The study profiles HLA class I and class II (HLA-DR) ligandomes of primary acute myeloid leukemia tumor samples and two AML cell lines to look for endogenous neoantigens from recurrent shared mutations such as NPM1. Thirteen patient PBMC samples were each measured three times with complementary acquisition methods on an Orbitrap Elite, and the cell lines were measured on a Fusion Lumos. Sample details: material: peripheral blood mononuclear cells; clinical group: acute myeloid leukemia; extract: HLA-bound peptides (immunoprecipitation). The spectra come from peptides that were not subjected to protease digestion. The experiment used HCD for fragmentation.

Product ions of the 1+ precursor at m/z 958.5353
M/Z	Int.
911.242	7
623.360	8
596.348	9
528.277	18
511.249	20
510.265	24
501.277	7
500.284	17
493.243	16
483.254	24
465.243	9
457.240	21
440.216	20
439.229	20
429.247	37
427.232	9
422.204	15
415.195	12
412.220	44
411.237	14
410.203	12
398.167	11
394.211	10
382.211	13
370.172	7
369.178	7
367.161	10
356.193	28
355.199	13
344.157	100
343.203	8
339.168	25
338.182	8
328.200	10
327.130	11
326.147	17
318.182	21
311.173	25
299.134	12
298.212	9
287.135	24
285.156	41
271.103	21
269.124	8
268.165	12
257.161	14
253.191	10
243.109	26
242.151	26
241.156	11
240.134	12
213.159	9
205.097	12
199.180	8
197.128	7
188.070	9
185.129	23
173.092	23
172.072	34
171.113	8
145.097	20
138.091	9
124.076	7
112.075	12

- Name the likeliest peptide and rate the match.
  - TANGIALLW - 0.99

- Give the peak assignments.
  b4 (344.157) | int(NGI) (285.156) | a5 (429.247) | int(ANGI) (356.193) | int(ANG) (243.109) | int(GIA) (242.151) | b6-H2O (510.265) | b3 (287.135) | b2 (173.092) | b5 (457.240) | y2 (318.182) | b6-NH3 (511.249) | a2 (145.097) | b5-NH3 (440.216) | b5-H2O (439.229) | b6 (528.277) | b4-H2O (326.147) | a6 (500.284) | y1 (205.097) | b4-NH3 (327.130) | int(IAL) (298.212)